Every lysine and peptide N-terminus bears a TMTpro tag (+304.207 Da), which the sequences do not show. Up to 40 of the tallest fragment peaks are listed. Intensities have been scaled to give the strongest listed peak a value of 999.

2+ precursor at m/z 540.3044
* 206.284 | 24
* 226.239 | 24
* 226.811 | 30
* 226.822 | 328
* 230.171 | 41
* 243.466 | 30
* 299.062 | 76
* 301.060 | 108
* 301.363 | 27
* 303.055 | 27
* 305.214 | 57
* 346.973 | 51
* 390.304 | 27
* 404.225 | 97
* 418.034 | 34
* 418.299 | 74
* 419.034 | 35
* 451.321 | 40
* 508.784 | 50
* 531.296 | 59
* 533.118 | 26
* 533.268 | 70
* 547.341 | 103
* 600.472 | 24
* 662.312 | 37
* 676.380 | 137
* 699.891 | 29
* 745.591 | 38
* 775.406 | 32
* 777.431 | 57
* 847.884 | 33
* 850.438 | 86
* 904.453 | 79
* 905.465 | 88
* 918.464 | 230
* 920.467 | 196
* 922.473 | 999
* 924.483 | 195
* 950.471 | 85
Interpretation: IEQ[Deamidated]ASAR - 95%
Formula: C39[13C]7H79N11[15N]2O16
Monoisotopic mass: 1078.5943 Da
Error: -0.1 ppm
Share of listed intensity explained: 17%
Backbone bonds with an ion: 3 of 6
Order taken from the database: A4-R7
Peak labels: 404.225 y4; 533.268 y5; 662.312 y6; 418.299 b1; 547.341 b2; 676.380 b3; 390.304 a1; 531.296 precursor-H2O++; 305.214 tag ion

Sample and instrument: Protease: trypsin. The measurements were made on Orbitrap Fusion Lumos.